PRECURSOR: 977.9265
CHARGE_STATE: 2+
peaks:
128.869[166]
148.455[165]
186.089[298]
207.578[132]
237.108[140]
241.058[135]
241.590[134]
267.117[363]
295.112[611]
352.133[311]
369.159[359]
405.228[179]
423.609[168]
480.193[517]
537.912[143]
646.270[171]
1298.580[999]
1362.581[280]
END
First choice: M[Oxidation]FGQIPDFTNGFDFM[Oxidation]R
Reliability: 90%
Monoisotopic mass: 1953.8390 Da
Intensity explained: 62%
Bonds covered: 4 of 15
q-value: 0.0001
Protein match: Hypothetical membrane associated protein (H16_A0141, Q0KFC8)
Protein positions: 1-16
Neutral mass: 1953.838 Da
Order not shown by the fragments: M1-F2, P6-R16
Annotation: 267.117 [a(2)], 295.112 [b(2)], 352.133 [b(3)], 405.228 [y(3)-64], 480.193 [b(4)], 1298.580 [y(11)-64], 1362.581 [y(11)]

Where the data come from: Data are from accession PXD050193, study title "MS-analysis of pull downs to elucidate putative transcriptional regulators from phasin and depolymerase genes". Sample from Cupriavidus necator H16. The protease here was trypsin. Instrument = Q Exactive HF. Multiply charged fragments may be listed at their singly charged m/z, since the data were charge-deconvoluted.